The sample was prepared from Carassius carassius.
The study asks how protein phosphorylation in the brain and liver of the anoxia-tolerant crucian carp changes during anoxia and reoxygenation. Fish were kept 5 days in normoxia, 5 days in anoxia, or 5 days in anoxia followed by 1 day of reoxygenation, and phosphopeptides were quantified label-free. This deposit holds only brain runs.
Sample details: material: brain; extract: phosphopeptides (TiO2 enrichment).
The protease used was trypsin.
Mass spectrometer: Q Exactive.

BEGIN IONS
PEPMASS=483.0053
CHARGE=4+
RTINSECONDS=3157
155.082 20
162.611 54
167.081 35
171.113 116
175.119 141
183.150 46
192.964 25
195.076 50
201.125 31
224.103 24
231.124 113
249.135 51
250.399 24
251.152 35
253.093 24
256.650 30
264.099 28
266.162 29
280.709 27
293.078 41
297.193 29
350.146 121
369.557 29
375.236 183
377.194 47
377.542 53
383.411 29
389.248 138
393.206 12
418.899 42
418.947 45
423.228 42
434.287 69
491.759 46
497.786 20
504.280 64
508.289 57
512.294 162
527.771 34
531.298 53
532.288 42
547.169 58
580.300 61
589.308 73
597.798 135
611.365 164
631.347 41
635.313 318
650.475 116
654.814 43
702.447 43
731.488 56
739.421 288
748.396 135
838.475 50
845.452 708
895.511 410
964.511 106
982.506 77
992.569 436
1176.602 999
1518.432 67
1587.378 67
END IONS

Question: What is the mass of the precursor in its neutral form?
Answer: Mass (neutral) 1927.992 Da, computed as (m/z − 1.00728) × 4.

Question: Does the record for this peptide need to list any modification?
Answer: None to report.

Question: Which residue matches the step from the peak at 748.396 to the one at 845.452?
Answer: Peak-to-peak difference 97.056; matches proline (P), residue mass 97.053.

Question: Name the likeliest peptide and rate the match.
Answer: KHLEINPDHPIMDTLR
Assignment confidence: 99%
Alternative assignments: none close

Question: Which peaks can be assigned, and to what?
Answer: {"175.119": "y1", "389.248": "y3", "504.280": "y4", "635.313": "y5", "748.396": "y6", "845.452": "y7", "423.228": "y7²⁺", "982.506": "y8", "491.759": "y8²⁺", "597.798": "y10²⁺", "654.814": "y11²⁺", "266.162": "b2", "508.289": "b4", "964.511": "y8-H2O", "1176.602": "y10-H2O", "249.135": "b2-NH3", "253.093": "internal-DH", "350.146": "internal-PDH"}

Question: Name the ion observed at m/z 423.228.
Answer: At m/z 423.228: y7²⁺, corresponding to the last 7 residues (PIMDTLR), charge 2+.

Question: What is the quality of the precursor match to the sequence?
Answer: Referenced to the computed m/z of 483.0057, the error is -0.9 ppm.

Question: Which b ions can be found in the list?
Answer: b2 and b4.

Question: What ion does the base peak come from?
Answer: The peak at m/z 1176.602 belongs to y10-H2O, i.e. the last 10 residues (PDHPIMDTLR), charge 1+ after loss of water.